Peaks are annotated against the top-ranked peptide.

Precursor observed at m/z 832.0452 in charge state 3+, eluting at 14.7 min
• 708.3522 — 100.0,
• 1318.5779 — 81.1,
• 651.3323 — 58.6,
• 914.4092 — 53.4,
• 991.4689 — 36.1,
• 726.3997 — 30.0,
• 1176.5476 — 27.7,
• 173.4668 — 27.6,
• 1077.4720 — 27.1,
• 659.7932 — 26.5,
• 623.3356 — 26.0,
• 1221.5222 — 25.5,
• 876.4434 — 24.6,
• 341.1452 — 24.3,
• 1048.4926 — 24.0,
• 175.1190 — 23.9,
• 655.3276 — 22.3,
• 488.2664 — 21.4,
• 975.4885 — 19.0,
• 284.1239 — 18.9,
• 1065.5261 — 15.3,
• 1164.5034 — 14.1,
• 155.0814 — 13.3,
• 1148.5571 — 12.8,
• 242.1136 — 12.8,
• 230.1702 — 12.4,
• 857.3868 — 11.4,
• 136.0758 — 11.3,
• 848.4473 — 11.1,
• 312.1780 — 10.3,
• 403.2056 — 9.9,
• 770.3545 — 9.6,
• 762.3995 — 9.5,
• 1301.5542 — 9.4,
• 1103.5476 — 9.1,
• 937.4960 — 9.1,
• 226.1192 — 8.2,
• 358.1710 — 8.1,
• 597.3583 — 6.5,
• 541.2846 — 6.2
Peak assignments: 175.1190 [y1 +R], 312.1780 [y2 +H], 541.2846 [y4 +TQ], 655.3276 [y5 +N], 770.3545 [y6 +D], 857.3868 [y7 +S], 914.4092 [y8 +G], 1077.4720 [y9 +Y], 1164.5034 [y10 +S], 1221.5222 [y11 +G], 1318.5779 [y12 +P], 659.7932 [y12²⁺], 488.2664 [b4], 651.3323 [b5 +Y], 708.3522 [b6 +G], 876.4434 [b8 +PA], 991.4689 [b9 +D], 1048.4926 [b10 +G], 1176.5476 [b11 +Q], 1301.5542 [y12-NH3], 623.3356 [a5], 848.4473 [a8], 1148.5571 [a11], 155.0814 [internal-GP], 226.1192 [internal-QP], 242.1136 [internal-PGS], 284.1239 [internal-PAD], 341.1452 [internal-GPAD], 136.0758 [imm. Y], 230.1702 [tag ion]
Proposed peptide: [+229.1629]-GGSGYGPADGQPGSYGSDNTQHR (0.99)
Modifications: a TMT 6/10/11-plex tag on the N-terminus; Elemental formula: C100[13C]4H153N32[15N]O39; Error: +1.2 ppm; Share of listed intensity explained: 84%; Backbone bonds with an ion: 17 of 22; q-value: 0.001; Source protein: Putative GTPase-activating protein (CTHT_0009520, G0S0C4); Residues: 549-571; Precursor neutral mass: 2493.114 Da; Residues the ladder does not order: G1-G4, P7-A8, T20-Q21

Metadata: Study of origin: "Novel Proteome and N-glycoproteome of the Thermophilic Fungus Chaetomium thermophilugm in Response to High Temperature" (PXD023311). Species sampled: Thermochaetoides thermophila. Recorded for this sample: strain: CGMCC 3.17990; material: mycelium; medium: CCM medium; time: 3 days growth; temperature: 30, 50 and 55 °C mixed in one TMT set; fraction: 2. Cleaved with trypsin. MS2 spectra: HCD, acquired on Q Exactive Plus.